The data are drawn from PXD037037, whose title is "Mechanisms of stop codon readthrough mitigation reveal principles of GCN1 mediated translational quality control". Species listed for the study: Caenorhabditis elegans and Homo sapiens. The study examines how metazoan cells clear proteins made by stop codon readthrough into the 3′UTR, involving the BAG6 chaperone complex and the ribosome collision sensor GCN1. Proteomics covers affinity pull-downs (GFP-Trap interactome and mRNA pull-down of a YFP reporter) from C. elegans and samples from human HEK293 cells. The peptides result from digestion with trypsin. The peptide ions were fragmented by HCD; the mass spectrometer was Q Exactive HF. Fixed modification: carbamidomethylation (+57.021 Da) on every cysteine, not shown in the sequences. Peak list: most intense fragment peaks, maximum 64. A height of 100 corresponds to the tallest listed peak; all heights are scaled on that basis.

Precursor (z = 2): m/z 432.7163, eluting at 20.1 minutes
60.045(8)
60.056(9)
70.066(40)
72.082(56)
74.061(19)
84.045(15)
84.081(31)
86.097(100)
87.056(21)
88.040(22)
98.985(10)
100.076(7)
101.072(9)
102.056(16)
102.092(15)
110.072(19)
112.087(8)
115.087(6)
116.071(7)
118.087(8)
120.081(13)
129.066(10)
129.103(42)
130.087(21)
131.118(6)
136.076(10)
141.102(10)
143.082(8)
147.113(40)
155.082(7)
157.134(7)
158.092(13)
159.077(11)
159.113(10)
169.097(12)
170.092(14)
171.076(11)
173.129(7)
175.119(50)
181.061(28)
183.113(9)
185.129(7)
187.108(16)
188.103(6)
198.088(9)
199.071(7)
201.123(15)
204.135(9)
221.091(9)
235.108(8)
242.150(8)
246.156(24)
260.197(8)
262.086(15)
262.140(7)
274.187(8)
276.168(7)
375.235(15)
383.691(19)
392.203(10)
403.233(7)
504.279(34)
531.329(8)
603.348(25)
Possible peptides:
1) NM(+15.99)VEVTR - 99%
PTMs: oxidation on M2
Elemental formula: C34H61N11O13S
Theoretical neutral mass: 863.4171 Da
Precursor error: +1.1 ppm
Explained intensity: 29%
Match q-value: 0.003
Taxon: Caenorhabditis elegans
Precursor neutral mass: 863.418 Da
Order not fixed by the main ion series: N1-M2
Fragment matches: 72.082 -> V immonium, 74.061 -> T immonium, 84.045 -> E-H2O immonium, 87.056 -> a_1, 102.056 -> E immonium, 112.087 -> R-NH3 immonium, 158.092 -> y_1-NH3, 175.119 -> y_1, 198.088 -> b_2-CH4SO, 262.086 -> b_2, 276.168 -> y_2, 375.235 -> y_3, 504.279 -> y_4, 603.348 -> y_5